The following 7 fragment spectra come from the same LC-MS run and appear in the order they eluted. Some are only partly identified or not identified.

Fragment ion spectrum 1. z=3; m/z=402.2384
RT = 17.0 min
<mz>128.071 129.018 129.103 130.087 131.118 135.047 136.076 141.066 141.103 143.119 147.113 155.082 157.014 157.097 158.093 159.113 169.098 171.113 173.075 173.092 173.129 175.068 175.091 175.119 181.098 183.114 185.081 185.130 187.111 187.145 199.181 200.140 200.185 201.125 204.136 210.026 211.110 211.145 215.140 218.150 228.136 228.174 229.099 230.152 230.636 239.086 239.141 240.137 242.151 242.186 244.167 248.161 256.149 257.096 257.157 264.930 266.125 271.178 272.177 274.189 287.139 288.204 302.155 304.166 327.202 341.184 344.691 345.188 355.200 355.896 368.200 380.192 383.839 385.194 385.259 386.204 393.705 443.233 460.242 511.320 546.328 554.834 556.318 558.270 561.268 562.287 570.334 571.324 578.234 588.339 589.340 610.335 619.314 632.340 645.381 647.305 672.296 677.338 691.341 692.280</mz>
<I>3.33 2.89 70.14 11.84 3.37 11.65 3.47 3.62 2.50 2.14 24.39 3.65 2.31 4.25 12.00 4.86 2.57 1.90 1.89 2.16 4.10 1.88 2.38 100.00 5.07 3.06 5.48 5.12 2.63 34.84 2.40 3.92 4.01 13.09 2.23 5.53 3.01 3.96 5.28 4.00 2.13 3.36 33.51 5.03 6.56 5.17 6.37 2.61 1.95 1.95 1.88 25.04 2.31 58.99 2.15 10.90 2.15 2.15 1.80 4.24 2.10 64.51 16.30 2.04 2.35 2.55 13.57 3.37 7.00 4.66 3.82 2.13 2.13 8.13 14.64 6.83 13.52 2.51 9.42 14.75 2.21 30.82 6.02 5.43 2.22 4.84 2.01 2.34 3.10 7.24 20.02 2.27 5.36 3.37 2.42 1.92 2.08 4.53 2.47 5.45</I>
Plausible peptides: no confident match

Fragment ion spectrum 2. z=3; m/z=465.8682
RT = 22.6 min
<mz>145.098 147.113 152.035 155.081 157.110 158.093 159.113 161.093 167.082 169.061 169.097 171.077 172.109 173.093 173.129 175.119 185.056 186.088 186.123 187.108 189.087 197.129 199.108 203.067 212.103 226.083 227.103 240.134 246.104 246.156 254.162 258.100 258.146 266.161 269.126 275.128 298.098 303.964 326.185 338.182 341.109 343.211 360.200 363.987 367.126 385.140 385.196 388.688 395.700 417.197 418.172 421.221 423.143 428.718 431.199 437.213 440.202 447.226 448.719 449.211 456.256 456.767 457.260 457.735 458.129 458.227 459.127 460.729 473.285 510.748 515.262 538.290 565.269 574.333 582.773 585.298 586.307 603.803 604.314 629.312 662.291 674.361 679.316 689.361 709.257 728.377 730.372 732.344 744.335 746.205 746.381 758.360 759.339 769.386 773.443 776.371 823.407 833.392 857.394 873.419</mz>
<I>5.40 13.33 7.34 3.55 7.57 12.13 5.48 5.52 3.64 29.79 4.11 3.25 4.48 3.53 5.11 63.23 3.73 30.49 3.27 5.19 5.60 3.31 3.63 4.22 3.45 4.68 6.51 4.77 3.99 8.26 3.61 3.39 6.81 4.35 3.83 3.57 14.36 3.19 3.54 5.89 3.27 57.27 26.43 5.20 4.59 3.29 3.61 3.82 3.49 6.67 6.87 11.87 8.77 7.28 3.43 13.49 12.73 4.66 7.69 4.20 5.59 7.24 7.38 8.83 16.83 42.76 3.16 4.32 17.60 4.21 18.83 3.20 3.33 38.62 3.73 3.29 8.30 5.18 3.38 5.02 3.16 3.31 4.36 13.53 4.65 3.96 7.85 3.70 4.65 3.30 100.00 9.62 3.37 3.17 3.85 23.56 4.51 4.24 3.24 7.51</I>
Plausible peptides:
1) C(+57.02)HC(+57.02)PPGTAGDPAR (0.90)
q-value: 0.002 | Order not shown by the fragments: C1-H2, P4-G6, T7-A8, G9-D10
Peak identities: y1 175.119 | y2 246.156 | y3 343.211 | y3^2 172.109 | y5 515.262 | b2 298.098 | b3 458.129 | b6 709.257 | y1-H2O 157.110 | y1-NH3 158.093 | y3-NH3 326.185 | y9-H2O 823.407
Likely also present: GQGDTINAR [z=2] - b2 186.088 | y3 360.200 | y4 473.285 | y5 574.333 | y6 689.361 | y7 746.381

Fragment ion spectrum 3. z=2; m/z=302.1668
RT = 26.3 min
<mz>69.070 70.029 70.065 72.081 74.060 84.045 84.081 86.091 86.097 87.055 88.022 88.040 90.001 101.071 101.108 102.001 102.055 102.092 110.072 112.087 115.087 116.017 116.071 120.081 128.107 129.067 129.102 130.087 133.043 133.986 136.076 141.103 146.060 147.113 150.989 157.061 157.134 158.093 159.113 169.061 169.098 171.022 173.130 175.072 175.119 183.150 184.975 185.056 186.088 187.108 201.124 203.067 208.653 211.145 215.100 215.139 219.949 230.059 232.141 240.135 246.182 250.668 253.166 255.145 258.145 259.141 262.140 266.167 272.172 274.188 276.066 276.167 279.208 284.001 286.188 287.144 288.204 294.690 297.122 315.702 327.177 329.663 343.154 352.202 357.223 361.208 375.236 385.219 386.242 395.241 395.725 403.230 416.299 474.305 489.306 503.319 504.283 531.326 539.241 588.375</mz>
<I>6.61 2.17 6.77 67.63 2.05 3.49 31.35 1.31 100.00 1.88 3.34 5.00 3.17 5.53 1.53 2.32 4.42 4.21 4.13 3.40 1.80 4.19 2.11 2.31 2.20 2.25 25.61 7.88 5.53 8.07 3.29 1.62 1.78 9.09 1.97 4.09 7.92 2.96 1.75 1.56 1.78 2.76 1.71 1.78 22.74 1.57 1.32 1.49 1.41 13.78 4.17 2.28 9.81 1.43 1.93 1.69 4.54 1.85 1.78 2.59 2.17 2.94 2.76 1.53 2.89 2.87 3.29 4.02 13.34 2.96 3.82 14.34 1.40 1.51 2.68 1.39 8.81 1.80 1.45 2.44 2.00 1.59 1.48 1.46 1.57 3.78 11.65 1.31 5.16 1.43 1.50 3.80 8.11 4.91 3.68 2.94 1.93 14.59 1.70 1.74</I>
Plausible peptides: no reliable match

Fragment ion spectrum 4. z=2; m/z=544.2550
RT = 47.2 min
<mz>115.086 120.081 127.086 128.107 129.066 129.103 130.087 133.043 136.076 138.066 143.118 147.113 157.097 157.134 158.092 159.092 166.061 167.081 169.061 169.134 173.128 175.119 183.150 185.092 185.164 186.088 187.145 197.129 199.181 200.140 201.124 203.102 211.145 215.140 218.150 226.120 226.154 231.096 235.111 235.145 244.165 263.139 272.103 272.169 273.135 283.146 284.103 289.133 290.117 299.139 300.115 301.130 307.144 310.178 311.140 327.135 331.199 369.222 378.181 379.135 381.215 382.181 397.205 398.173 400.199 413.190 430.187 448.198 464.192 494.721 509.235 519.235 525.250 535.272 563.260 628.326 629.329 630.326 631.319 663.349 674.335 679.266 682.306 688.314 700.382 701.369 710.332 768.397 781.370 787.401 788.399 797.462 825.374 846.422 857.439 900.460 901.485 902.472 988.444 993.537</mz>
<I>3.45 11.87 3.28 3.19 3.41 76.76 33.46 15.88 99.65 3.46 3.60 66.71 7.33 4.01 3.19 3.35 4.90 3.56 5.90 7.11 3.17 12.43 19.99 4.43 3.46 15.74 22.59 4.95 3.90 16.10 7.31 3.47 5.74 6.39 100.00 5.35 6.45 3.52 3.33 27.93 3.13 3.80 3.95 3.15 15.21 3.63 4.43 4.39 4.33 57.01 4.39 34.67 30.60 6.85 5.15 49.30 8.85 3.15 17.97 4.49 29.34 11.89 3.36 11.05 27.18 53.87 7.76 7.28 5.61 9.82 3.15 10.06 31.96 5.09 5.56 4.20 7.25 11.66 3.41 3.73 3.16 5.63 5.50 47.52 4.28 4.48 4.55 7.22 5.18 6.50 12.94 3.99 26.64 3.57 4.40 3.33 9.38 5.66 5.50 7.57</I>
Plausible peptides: unassigned

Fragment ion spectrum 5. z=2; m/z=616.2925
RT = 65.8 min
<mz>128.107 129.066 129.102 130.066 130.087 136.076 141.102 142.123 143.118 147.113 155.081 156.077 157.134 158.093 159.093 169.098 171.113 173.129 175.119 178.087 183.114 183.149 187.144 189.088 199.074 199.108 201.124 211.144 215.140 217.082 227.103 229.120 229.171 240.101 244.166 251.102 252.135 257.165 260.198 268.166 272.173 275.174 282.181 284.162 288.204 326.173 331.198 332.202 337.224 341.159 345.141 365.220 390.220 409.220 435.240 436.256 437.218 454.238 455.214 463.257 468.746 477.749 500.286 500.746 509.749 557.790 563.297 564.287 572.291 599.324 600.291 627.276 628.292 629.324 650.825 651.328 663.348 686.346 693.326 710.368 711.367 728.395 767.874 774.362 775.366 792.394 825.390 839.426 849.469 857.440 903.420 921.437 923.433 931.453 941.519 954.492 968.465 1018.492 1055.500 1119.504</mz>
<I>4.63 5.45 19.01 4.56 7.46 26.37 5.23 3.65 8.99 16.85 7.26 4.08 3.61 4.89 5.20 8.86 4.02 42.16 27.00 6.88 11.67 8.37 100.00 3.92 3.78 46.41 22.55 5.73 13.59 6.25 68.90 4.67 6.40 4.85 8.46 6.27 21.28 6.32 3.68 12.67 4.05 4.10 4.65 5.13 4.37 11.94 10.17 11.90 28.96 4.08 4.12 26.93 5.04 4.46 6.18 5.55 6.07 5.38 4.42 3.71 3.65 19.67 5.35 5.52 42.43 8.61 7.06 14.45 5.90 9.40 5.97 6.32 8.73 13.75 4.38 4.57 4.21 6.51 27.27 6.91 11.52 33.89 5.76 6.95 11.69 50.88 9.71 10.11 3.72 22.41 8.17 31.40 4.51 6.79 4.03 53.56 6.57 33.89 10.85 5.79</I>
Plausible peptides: not identified
Some peaks fit a peptide that may have been co-isolated: TIPEVEEM(+15.99)LR [z=2] - y1 175.119 | b2 215.140 | y2 288.204 | y3 435.240 | y5 693.326 | y6 792.394 | y7 921.437 | y8 1018.492

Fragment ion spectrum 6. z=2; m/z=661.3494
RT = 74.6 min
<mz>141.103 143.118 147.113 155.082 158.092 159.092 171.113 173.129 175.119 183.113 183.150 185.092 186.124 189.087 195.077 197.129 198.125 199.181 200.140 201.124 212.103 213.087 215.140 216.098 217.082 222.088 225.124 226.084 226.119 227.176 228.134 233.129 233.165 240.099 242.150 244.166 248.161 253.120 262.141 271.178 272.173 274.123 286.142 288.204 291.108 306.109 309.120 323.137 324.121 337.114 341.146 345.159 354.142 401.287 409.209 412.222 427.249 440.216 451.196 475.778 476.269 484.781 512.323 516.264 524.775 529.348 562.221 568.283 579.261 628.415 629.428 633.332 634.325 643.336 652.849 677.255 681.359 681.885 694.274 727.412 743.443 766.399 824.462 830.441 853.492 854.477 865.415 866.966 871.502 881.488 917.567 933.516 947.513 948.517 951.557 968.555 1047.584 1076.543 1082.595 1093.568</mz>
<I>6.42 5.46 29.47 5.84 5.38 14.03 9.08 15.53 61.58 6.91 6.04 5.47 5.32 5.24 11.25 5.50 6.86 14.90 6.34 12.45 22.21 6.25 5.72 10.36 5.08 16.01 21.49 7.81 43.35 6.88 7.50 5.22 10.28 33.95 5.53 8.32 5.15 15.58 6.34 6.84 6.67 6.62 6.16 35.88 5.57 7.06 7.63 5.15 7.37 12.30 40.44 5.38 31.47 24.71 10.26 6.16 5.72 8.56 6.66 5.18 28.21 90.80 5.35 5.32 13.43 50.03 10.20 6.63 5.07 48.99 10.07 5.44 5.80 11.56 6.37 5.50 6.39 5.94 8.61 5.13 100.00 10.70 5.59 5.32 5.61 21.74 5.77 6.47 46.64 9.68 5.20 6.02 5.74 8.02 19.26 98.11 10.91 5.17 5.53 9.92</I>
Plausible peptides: not identified

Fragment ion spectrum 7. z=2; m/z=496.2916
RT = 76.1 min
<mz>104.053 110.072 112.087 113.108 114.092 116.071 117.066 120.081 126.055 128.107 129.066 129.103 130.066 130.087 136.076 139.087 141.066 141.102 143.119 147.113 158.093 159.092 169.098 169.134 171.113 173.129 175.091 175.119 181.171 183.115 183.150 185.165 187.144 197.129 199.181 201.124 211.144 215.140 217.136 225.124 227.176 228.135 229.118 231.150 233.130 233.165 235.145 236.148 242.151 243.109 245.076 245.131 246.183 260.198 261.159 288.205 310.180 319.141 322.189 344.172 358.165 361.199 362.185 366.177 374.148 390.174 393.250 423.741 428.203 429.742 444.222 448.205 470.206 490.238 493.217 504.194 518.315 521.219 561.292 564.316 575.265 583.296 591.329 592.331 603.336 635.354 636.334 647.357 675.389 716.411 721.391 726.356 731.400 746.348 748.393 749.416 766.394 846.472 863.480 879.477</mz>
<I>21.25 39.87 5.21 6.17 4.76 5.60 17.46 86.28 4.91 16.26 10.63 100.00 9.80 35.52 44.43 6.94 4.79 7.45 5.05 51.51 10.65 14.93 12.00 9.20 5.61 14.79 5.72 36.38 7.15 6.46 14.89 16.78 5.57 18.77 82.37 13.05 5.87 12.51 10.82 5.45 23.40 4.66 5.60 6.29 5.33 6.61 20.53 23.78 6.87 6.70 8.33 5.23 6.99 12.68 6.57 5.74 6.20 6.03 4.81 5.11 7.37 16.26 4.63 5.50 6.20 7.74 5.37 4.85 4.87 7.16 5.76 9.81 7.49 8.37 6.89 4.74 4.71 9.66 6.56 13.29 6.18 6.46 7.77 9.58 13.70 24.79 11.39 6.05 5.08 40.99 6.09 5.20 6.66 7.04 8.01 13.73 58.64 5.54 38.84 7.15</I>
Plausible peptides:
1) KFLIEWR (0.95)
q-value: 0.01 | Order not shown by the fragments: none
Peak identities: y1 175.119 | y2 361.199 | y3 490.238 | y5 716.411 | y6 863.480 | y1-NH3 158.093 | y2-NH3 344.172 | imm(R-NH3) 112.087 | imm(F) 120.081 | imm(W) 159.092
Likely also present: LIMAGNFVK [z=2] - y1 147.113 | b2 227.176 | y2 246.183 | y3 393.250 | y5 564.316 | y6 635.354 | y7 766.394 | y8 879.477

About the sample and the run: The sample was sourced from Bombyx mori. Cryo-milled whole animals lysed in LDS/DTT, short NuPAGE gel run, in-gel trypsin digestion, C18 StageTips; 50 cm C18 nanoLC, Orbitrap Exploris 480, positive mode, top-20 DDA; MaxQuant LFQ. Sample conditions: material: whole animal; time: pupa, day 3 post-pupation; stage: pupa. Digested with trypsin. The spectra come from Orbitrap Exploris 480, and fragmentation was by HCD.